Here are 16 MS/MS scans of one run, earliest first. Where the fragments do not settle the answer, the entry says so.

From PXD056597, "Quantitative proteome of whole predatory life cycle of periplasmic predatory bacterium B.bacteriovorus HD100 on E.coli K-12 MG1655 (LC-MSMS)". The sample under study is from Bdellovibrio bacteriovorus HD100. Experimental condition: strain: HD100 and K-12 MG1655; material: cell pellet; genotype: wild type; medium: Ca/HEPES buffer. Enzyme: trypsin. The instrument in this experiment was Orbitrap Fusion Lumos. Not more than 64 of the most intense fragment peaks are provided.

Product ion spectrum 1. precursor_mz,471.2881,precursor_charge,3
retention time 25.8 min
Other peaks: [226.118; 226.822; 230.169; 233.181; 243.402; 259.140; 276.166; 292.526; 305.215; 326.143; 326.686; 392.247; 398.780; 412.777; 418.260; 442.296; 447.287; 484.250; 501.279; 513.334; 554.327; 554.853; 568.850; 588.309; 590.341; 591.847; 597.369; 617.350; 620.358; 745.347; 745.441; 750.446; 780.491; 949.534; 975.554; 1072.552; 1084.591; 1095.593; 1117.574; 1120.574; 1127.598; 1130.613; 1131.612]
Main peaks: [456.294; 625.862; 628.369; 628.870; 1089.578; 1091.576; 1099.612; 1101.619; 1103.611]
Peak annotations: 276.166 y2 +TR, 501.279 y4 +PQ, 588.309 y5 +S, 392.247 b1 +[+304.2071]-S, 412.777 b2(2+) +K[+304.2071], 456.294 b3(2+) +S, 568.850 b5(2+) +PQ, 259.140 y2-NH3, 484.250 y4-NH3, 447.287 b3-H2O(2+), 305.215 tag ion
Call: [+304.2071]-SK[+304.2071]SPQTR
Conf.: 90%
Could also be: none close
Formula: C48[13C]14H108N14[15N]4O18
Share of listed intensity explained: 13%
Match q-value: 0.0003
Source protein: Xanthine dehydrogenase (xdhA, Q6MJY3)
Taxon: Bdellovibrio bacteriovorus
Neutral mass: 1410.842 Da
Order not shown by the fragments: P4-Q5, T6-R7

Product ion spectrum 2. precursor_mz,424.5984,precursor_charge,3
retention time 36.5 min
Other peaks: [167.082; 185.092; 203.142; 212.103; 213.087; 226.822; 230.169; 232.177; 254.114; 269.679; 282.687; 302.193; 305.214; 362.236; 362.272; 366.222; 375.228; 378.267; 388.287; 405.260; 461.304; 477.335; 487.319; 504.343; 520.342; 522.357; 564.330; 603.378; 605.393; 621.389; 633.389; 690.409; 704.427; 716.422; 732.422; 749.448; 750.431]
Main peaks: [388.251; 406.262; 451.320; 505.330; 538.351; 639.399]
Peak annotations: 451.320 y1 +K[+304.2071], 538.351 y2 +S, 269.679 y2(2+), 406.262 b1 +[+304.2071]-T, 505.330 b2 +V, 520.342 y2-H2O, 749.448 y5-H2O, 750.431 y5-NH3, 375.228 y5-H2O(2+), 487.319 b2-H2O, 716.422 b5-H2O, 378.267 a1, 477.335 a2, 305.214 tag ion
Call: [+304.2071]-TVASASK[+304.2071]
Conf.: 80%
Could also be: other 20%
Neutral mass: 1270.773 Da

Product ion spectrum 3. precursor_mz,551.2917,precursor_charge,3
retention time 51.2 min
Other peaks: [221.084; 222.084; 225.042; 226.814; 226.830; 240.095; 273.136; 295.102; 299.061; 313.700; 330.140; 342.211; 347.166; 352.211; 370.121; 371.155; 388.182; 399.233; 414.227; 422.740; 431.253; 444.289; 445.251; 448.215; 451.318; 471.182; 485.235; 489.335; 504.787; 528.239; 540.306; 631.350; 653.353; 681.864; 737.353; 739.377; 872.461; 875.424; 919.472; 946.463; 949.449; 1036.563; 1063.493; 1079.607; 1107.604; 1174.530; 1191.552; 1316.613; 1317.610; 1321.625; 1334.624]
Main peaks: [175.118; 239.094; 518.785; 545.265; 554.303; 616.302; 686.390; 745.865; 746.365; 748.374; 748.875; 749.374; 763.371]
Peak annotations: 175.118 y1 +R, 347.166 y3 +GD, 448.215 y4 +T, 545.265 y5 +P, 273.136 y5(2+), 616.302 y6 +A, 763.371 y7 +F, 949.449 y8 +W, 1063.493 y9 +N, 1191.552 y10 +Q, 352.211 b3(2+) +[+304.2071]-RQN, 445.251 b4(2+) +W, 1036.563 b5 +F, 518.785 b5(2+), 1107.604 b6 +A, 554.303 b6(2+), 653.353 b8(2+) +PT, 681.864 b9(2+) +G, 739.377 b10(2+) +D, 330.140 y3-NH3, 528.239 y5-NH3, 1174.530 y10-NH3, 686.390 b3-NH3, 872.461 b4-NH3, 1079.607 a6, 371.155 int PTGD
Call: [+304.2071]-RQNWFAPTGDR
Conf.: 99%
Could also be: none close
Formula: C67[13C]7H111N21[15N]2O20
Share of listed intensity explained: 41%
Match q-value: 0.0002
Source protein: PilZ domain-containing protein (Bd2524, Q6MK86)
Taxon: Bdellovibrio bacteriovorus
Neutral mass: 1650.853 Da
Order not shown by the fragments: none

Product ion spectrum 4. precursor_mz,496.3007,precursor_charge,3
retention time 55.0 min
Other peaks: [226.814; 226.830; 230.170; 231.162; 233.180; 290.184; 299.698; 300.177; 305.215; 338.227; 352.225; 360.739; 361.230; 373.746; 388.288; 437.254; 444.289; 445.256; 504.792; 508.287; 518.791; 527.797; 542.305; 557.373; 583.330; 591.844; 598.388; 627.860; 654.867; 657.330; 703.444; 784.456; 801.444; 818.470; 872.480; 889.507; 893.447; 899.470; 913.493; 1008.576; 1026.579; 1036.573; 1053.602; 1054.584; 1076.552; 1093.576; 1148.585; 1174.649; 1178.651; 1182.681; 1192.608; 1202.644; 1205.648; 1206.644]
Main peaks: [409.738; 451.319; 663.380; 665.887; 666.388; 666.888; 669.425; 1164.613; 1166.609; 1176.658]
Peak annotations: 451.319 y1 +K[+304.2071], 598.388 y2 +F, 299.698 y2(2+), 669.425 y3 +A, 784.456 y4 +D, 913.493 y5 +E, 1026.579 y6 +I, 231.162 b1(2+) +[+304.2071]-R, 703.444 b3 +IE, 352.225 b3(2+), 818.470 b4 +D, 409.738 b4(2+), 889.507 b5 +A, 445.256 b5(2+), 1036.573 b6 +F, 518.791 b6(2+), 1008.576 y6-H2O, 504.792 y6-H2O(2+), 557.373 b2-NH3, 801.444 b4-NH3, 872.480 b5-NH3, 305.215 tag ion
Call: [+304.2071]-RIEDAFK[+304.2071]
Conf.: 99%
Could also be: none close
Formula: C55[13C]14H113N13[15N]4O18
Share of listed intensity explained: 30%
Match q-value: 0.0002
Source protein: Trigger factor (tig, Q6MH01)
Taxon: Bdellovibrio bacteriovorus
Neutral mass: 1485.880 Da
Order not shown by the fragments: none

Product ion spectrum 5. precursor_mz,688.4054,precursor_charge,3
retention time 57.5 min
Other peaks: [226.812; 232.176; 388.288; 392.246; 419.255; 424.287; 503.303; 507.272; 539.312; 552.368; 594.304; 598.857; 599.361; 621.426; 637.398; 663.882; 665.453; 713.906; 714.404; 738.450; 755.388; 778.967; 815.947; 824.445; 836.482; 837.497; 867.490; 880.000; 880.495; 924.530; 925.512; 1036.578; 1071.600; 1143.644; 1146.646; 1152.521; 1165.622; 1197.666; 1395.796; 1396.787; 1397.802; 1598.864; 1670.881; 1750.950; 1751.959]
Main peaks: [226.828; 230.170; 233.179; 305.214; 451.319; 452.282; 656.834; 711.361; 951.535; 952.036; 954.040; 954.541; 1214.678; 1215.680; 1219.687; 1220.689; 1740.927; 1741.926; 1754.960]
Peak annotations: 451.319 y1 +K[+304.2071], 637.398 y2 +W, 738.450 y3 +T, 867.490 y4 +E, 778.967 y8(2+), 836.482 y9(2+) +D, 392.246 b1 +[+304.2071]-S, 507.272 b2 +D, 594.304 b3 +S, 598.857 b6(2+) +GLK[+304.2071], 713.906 b8(2+) +ET, 305.214 tag ion, 599.361 b6(2+) M+1, 714.404 b8(2+) M+1
Call: [+304.2071]-SDSGLK[+304.2071]ETWK[+304.2071]
Conf.: 90%
Could also be: none close
Formula: C74[13C]21H154N16[15N]6O27
Share of listed intensity explained: 16%
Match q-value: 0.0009
Source protein: ABC-type organic solvent transporter, solute-binding periplasmic protein (Bd3120, Q6MIN3)
Taxon: Bdellovibrio bacteriovorus
Neutral mass: 2062.194 Da
Order not shown by the fragments: G4-K6
Likely also present: [+304.2071]-FSGDITK[+304.2071], charge 2, m/z 688.41; its peaks: 539.312 b2, 552.368 y2, 665.453 y3, 711.361 b4, 824.445 b5, 837.497 y5, 924.530 y6

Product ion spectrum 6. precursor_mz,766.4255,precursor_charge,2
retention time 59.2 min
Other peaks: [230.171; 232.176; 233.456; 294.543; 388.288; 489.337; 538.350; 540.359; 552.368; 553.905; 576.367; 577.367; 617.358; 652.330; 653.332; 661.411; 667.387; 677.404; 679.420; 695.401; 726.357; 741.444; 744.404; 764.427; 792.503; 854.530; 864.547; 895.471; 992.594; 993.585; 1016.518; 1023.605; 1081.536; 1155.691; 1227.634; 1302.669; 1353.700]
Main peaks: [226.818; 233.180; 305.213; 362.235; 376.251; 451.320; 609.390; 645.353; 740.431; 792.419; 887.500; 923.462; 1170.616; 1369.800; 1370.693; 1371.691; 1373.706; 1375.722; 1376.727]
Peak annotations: 451.320 y1 +K[+304.2071], 552.368 y2 +T, 609.390 y3 +G, 740.431 y4 +M, 887.500 y5 +F, 1170.616 y8 +PGE, 362.235 b1 +[+304.2071]-G, 645.353 b4 +PGE, 792.419 b5 +F, 923.462 b6 +M, 1081.536 b8 +GT, 617.358 a4, 764.427 a5, 895.471 a6, 305.213 tag ion
Call: [+304.2071]-GPGEFMGTK[+304.2071]
Conf.: 99%
Could also be: none close
Formula: C56[13C]14H112N12[15N]4O19S
Share of listed intensity explained: 37%
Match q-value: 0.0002
Source protein: ATP-dependent DNA helicase RecG (recG, Q6MKR1)
Taxon: Bdellovibrio bacteriovorus
Neutral mass: 1530.836 Da
Order not shown by the fragments: P2-E4

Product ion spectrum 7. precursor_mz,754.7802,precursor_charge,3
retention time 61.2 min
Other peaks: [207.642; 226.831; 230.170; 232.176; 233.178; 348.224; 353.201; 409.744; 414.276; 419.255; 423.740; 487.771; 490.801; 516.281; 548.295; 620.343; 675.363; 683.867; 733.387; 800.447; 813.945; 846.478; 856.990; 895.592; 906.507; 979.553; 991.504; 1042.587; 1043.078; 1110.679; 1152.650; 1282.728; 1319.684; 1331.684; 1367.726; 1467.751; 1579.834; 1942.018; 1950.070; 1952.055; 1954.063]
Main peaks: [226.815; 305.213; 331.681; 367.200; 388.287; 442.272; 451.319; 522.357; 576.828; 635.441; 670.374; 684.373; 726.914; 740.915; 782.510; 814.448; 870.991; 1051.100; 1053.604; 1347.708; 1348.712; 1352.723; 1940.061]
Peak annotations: 451.319 y1 +K[+304.2071], 522.357 y2 +A, 635.441 y3 +I, 782.510 y4 +F, 895.592 y5 +I, 1110.679 y7 +SQ, 1282.728 y9 +GD, 419.255 b1 +[+304.2071]-N, 548.295 b2 +E, 490.801 b3(2+) +K[+304.2071], 1152.650 b5 +GD, 576.828 b5(2+), 620.343 b6(2+) +S, 684.373 b7(2+) +Q, 740.915 b8(2+) +I, 814.448 b9(2+) +F, 870.991 b10(2+) +I, 906.507 b11(2+) +A, 675.363 b7-H2O(2+), 305.213 tag ion
Call: [+304.2071]-NEK[+304.2071]GDSQIFIAK[+304.2071]
Conf.: 99%
Could also be: none close
Formula: C83[13C]21H171N19[15N]6O29
Share of listed intensity explained: 48%
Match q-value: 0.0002
Source protein: Component of the Tol biopolymer transport system (Bd2053, Q6MLF8)
Taxon: Bdellovibrio bacteriovorus
Neutral mass: 2261.319 Da
Order not shown by the fragments: G4-D5

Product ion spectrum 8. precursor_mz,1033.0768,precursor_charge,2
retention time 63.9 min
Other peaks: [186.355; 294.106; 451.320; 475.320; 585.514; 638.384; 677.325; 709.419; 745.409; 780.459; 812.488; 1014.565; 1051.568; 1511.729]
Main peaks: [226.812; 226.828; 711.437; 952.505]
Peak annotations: 451.320 y1 +K[+304.2071], 711.437 y3 +PY, 812.488 y4 +T, 1014.565 y6 +TT, 475.320 b2 +[+304.2071]-GI, 638.384 b3 +Y, 709.419 b4 +A, 780.459 b5 +A, 952.505 b7 +GD, 1051.568 b8 +V
Call: [+304.2071]-GIYAAGDVTTTPYK[+304.2071]
Conf.: 99%
Could also be: none close
Formula: C82[13C]14H151N17[15N]4O28
Share of listed intensity explained: 46%
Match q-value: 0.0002
Source protein: Alkyl hydroperoxide reductase, subunit F (ahpF, Q6MK91)
Taxon: Bdellovibrio bacteriovorus
Neutral mass: 2064.139 Da
Order not shown by the fragments: G1-I2, G6-D7, P12-Y13

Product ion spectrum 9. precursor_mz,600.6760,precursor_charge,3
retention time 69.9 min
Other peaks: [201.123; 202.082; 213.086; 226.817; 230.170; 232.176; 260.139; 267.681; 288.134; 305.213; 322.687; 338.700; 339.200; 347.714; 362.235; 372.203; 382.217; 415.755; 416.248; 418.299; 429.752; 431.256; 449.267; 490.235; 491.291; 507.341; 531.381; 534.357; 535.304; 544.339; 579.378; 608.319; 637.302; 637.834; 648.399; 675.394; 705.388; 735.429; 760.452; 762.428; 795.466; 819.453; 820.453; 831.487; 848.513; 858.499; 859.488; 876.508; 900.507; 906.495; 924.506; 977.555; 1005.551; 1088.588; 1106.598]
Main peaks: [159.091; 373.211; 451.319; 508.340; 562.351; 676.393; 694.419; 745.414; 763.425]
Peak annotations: 451.319 y1 +K[+304.2071], 508.340 y2 +G, 694.419 y3 +W, 347.714 y3(2+), 795.466 y4 +T, 924.506 y5 +E, 362.235 b1 +[+304.2071]-G, 449.267 b2 +S, 562.351 b3 +I, 676.393 b4 +N, 763.425 b5 +S, 876.508 b6 +L, 1005.551 b7 +E, 1106.598 b8 +T, 339.200 y3-NH3(2+), 906.495 y5-H2O, 431.256 b2-H2O, 544.339 b3-H2O, 745.414 b5-H2O, 858.499 b6-H2O, 859.488 b6-NH3, 1088.588 b8-H2O, 534.357 a3, 648.399 a4, 735.429 a5, 848.513 a6, 977.555 a7, 900.507 prec(2+), 201.123 int SI, 202.082 int NS, 260.139 int TW-CO, 288.134 int TW, 159.091 Imm-W, 305.213 tag ion
Call: [+304.2071]-GSINSLETWGK[+304.2071]
Conf.: 99%
Could also be: none close
Formula: C68[13C]14H132N16[15N]4O24
Share of listed intensity explained: 78%
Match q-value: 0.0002
Source protein: Small ribosomal subunit protein bS6 (rpsF, Q6MRP3)
Taxon: Bdellovibrio bacteriovorus
Neutral mass: 1799.006 Da
Order not shown by the fragments: none

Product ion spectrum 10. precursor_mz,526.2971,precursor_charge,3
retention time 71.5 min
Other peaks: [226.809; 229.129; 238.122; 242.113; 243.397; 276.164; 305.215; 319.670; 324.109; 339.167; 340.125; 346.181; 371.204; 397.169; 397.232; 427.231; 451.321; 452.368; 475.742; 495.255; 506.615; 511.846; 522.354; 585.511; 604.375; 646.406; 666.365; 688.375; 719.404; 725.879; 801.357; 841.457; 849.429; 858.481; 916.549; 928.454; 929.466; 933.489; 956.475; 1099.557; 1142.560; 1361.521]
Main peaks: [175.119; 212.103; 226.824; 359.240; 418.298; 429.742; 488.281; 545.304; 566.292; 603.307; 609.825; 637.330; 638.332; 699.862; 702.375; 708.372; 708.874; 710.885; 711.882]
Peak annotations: 175.119 y1 +R, 359.240 y3 +LA, 488.281 y4 +E, 603.307 y5 +D, 702.375 y6 +V, 858.481 y7 +R, 429.742 y7(2+), 418.298 b1 +[+304.2071]-L, 604.375 b2 +W, 719.404 b3 +D, 545.304 b6(2+) +RVD, 609.825 b7(2+) +E, 666.365 b8(2+) +L, 229.129 y2-NH3, 841.457 y7-NH3, 956.475 y8-NH3, 1142.560 y9-NH3, 371.204 int DRV, 305.215 tag ion
Call: [+304.2071]-LWDRVDELAR
Conf.: 99%
Could also be: none close
Formula: C64[13C]7H114N18[15N]2O20
Share of listed intensity explained: 35%
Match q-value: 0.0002
Source protein: HD-hydrolase domain containing protein (Bd3117, Q6MIN6)
Taxon: Bdellovibrio bacteriovorus
Neutral mass: 1575.869 Da
Order not shown by the fragments: none

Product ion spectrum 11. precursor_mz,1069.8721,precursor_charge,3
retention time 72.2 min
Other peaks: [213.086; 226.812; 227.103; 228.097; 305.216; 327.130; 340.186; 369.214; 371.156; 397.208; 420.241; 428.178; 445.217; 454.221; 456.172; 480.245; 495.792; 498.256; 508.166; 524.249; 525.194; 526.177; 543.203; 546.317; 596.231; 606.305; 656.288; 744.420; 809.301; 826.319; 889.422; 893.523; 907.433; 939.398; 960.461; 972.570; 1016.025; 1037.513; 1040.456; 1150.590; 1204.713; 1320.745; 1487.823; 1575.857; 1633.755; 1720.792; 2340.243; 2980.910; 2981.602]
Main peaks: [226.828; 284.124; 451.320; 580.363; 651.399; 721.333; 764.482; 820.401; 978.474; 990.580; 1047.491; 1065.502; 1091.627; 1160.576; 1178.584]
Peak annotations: 451.320 y1 +K[+304.2071], 580.363 y2 +E, 651.399 y3 +A, 764.482 y4 +I, 893.523 y5 +E, 990.580 y6 +P, 495.792 y6(2+), 1091.627 y7 +T, 546.317 y7(2+), 1204.713 y8 +I, 1487.823 y11 +PAD, 744.420 y11(2+), 420.241 b1 +[+304.2071]-D, 606.305 b3 +GE, 721.333 b4 +D, 820.401 b5 +V, 907.433 b6 +S, 978.474 b7 +A, 1065.502 b8 +S, 1178.584 b9 +L, 1633.755 b13, 1720.792 b14 +S, 972.570 y6-H2O, 889.422 b6-H2O, 960.461 b7-H2O, 1047.491 b8-H2O, 1160.576 b9-H2O, 1037.513 a8, 1150.590 a9, 213.086 int PD, 227.103 int PE, 284.124 int PAD, 327.130 int PDN, 340.186 int PEI, 369.214 int ASLP, 371.156 int SPAD, 397.208 int PADI, 428.178 int NESP, 456.172 int PDNE, 498.256 int PADIT, 543.203 int PDNES, 305.216 tag ion
Call: [+304.2071]-DGEDVSASLPDNESPADITPEIAEK[+304.2071]
Conf.: 99%
Could also be: none close
Formula: C124[13C]14H221N29[15N]4O53
Share of listed intensity explained: 82%
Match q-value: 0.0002
Source protein: DNA topoisomerase 1 (topA, Q6MP96)
Taxon: Bdellovibrio bacteriovorus
Neutral mass: 3206.594 Da
Order not shown by the fragments: G2-E3, P10-E13, P15-D17

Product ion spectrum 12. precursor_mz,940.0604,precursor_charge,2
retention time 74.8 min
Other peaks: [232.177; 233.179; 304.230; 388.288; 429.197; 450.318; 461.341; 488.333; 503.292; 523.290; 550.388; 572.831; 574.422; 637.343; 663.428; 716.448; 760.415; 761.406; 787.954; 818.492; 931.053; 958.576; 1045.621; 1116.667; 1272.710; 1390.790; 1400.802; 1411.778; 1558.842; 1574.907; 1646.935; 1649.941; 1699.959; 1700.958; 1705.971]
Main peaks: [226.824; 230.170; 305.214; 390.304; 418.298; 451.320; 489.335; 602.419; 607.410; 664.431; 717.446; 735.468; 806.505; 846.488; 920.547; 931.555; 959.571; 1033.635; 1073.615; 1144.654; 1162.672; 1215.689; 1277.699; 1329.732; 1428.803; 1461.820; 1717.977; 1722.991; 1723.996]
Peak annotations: 451.320 y1 +K[+304.2071], 550.388 y2 +V, 607.410 y3 +G, 664.431 y4 +G, 735.468 y5 +A, 806.505 y6 +A, 920.547 y7 +N, 1033.635 y8 +I, 1162.672 y9 +E, 1277.699 y10 +D, 1390.790 y11 +L, 1461.820 y12 +A, 418.298 b1 +[+304.2071]-L, 489.335 b2 +A, 602.419 b3 +L, 717.446 b4 +D, 846.488 b5 +E, 959.571 b6 +I, 1073.615 b7 +N, 1144.654 b8 +A, 1215.689 b9 +A, 1272.710 b10 +G, 1329.732 b11 +G, 1428.803 b12 +V, 572.831 y9-H2O(2+), 1411.778 b12-NH3, 390.304 a1, 461.341 a2, 574.422 a3, 818.492 a5, 1045.621 a7, 1400.802 a12, 931.053 prec-H2O(2+), 931.555 prec-NH3(2+), 429.197 int ALDE, 305.214 tag ion
Call: [+304.2071]-LALDEINAAGGVK[+304.2071]
Conf.: 99%
Could also be: none close
Formula: C71[13C]14H145N17[15N]4O25
Share of listed intensity explained: 80%
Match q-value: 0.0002
Source protein: Branched-chain amino acid ABC transporter, amino acid-binding protein (Bd3385, Q6MHZ9)
Taxon: Bdellovibrio bacteriovorus
Neutral mass: 1878.106 Da
Order not shown by the fragments: none

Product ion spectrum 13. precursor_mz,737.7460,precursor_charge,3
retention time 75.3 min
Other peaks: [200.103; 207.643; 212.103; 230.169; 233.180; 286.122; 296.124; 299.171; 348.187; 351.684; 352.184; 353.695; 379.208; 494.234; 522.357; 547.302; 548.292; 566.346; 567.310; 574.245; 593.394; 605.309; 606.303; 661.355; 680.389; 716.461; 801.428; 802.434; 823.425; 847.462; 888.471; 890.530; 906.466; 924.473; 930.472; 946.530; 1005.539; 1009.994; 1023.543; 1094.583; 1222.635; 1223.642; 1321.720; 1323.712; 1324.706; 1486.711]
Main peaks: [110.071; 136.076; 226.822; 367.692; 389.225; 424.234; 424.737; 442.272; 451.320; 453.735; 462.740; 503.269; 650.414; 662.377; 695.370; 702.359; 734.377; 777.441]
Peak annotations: 451.320 y1 +K[+304.2071], 566.346 y2 +D, 680.389 y3 +N, 777.441 y4 +P, 389.225 y4(2+), 890.530 y5 +L, 567.310 b2 +[+304.2071]-DF, 695.370 b3 +Q, 823.425 b4 +Q, 924.473 b5 +T, 1023.543 b6 +V, 1094.583 b7 +A, 1222.635 b8 +Q, 662.377 y3-H2O, 906.466 b5-H2O, 1005.539 b6-H2O, 299.171 int VAQ, 1223.642 b8 M+1
Call: [+304.2071]-DFQQTVAQVLPNDK[+304.2071]
Conf.: 99%
Could also be: none close
Formula: C86[13C]14H161N21[15N]4O30
Share of listed intensity explained: 33%
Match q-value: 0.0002
Source protein: Outer membrane lipoprotein BamD-like domain-containing protein (Bd2102, Q6MLB2)
Taxon: Bdellovibrio bacteriovorus
Neutral mass: 2210.216 Da
Order not shown by the fragments: D1-F2
Likely also present: [+304.2071]-HYEIVFMVHPDQSEQVPGMIER, charge 4, m/z 737.12; its peaks: 605.309 y5, 702.359 y6, 734.377 b3, 801.428 y7, 847.462 b4, 946.530 b5, 1323.712 b8

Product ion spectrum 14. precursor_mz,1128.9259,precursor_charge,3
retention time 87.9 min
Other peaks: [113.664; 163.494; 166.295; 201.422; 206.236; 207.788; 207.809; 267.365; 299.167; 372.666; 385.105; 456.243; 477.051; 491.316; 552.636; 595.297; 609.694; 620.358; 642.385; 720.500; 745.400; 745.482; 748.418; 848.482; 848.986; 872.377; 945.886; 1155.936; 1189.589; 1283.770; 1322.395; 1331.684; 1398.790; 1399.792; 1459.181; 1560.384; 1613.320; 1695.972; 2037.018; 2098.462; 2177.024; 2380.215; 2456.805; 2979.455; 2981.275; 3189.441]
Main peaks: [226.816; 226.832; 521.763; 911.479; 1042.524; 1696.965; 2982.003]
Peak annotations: 720.500 y3 +IK[+304.2071]R, 1283.770 y8, 642.385 y8(2+), 1398.790 y9 +D, 1695.972 y12 +PSI, 848.482 y12(2+), 491.316 b2 +[+304.2071]-SV, 620.358 b3 +E, 748.418 b4 +Q, 911.479 b5 +Y, 1042.524 b6 +M, 1189.589 b7 +F, 1331.684 b9 +AA, 848.986 y12(2+) M+1, 1399.792 y9 M+1, 1696.965 y12 M+1
Call: [+304.2071]-SVEQYMFAAGEATPSIDTIYADIK[+304.2071]R
Conf.: 90%
Could also be: none close
Formula: C139[13C]14H240N32[15N]4O47S
Share of listed intensity explained: 34%
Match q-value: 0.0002
Source protein: Universal stress protein (Bd3193, Q6MIG5)
Taxon: Bdellovibrio bacteriovorus
Neutral mass: 3383.756 Da
Order not shown by the fragments: S1-V2, G10-T13, P14-I16, T18-D22, I23-R25

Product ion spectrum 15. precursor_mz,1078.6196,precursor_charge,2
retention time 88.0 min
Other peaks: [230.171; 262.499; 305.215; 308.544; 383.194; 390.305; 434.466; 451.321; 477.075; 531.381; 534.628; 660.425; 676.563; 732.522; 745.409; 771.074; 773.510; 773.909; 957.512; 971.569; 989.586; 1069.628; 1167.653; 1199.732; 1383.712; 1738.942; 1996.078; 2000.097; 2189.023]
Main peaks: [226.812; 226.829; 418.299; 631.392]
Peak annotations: 631.392 y5, 957.512 y8 +PND, 1167.653 y10 +PI, 1738.942 y15, 418.299 b1 +[+304.2071]-I, 531.381 b2 +I, 660.425 b3 +E, 773.510 b4 +L, 989.586 b6 +SE, 1199.732 b8 +PI, 971.569 b6-H2O, 390.305 a1, 305.215 tag ion
Call: [+304.2071]-IIELSEPIPNDPIVFR
Conf.: 90%
Could also be: none close
Formula: C94[13C]7H163N21[15N]2O28
Share of listed intensity explained: 60%
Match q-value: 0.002
Neutral mass: 2155.225 Da
Order not shown by the fragments: S5-E6, P7-I8, P9-D11, P12-R16

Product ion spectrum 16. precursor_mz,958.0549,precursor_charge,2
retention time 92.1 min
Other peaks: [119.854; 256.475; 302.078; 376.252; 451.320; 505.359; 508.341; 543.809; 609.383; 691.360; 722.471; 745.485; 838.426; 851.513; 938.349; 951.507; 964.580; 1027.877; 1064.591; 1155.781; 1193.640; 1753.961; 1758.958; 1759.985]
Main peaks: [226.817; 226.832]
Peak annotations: 451.320 y1 +K[+304.2071], 508.341 y2 +G, 609.383 y3 +T, 722.471 y4 +L, 851.513 y5 +E, 376.252 b1 +[+304.2071]-A, 691.360 b4 +AED, 838.426 b5 +F, 951.507 b6 +L, 1064.591 b7 +L, 1193.640 b8 +E
Call: [+304.2071]-AAEDFLLELTGK[+304.2071]
Conf.: 99%
Could also be: none close
Formula: C75[13C]14H145N15[15N]4O26
Share of listed intensity explained: 36%
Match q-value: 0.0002
Source protein: Capsular polysaccharide synthesis enzyme Cap5F (capF, Q6MME1)
Taxon: Bdellovibrio bacteriovorus
Neutral mass: 1914.095 Da
Order not shown by the fragments: A2-D4